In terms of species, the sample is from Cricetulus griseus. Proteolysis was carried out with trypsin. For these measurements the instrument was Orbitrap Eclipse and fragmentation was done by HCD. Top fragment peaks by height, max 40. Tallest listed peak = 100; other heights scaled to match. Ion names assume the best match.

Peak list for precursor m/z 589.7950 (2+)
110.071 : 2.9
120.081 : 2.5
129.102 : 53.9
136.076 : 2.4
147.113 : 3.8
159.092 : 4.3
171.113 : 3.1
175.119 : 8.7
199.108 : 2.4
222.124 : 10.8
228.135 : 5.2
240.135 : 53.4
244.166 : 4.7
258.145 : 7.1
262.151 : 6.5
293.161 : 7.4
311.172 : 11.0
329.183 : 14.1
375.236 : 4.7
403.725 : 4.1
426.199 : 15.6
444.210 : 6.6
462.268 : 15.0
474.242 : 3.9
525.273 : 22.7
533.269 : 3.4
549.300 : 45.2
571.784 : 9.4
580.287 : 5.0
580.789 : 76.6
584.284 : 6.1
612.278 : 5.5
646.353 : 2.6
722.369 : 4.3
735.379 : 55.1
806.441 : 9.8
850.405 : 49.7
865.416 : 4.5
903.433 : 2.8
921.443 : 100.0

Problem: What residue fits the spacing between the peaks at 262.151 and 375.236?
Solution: That is a gap of 113.085, so it matches leucine or isoleucine (L/I) (residue mass 113.084).

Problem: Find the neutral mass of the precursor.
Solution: It comes to 1177.575 Da, via (m/z − 1.00728) × 2.

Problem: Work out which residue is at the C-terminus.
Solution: R = arginine.

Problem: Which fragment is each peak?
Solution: 159.092 immonium W, 175.119 y1, 240.135 b2-H2O, 258.145 b2, 262.151 y2, 311.172 b3-H2O, 329.183 b3, 375.236 y3, 426.199 b4-H2O, 444.210 b4, 462.268 y4, 525.273 y9++, 549.300 y5, 580.789 parent-H2O++, 612.278 b5-H2O, 735.379 y6, 850.405 y7, 903.433 y8-H2O, 921.443 y8

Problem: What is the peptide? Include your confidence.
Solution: EKADWSSLSR
Confidence in the match: near certain

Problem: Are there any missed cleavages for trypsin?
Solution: 1; cleavage was missed after K2.

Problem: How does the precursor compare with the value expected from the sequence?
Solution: Error in ppm: +2.3 (calculated m/z 589.7937).

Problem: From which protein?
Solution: Cytochrome c oxidase subunit 4 (LOC100770670, G3GRW1), residues 66 to 75.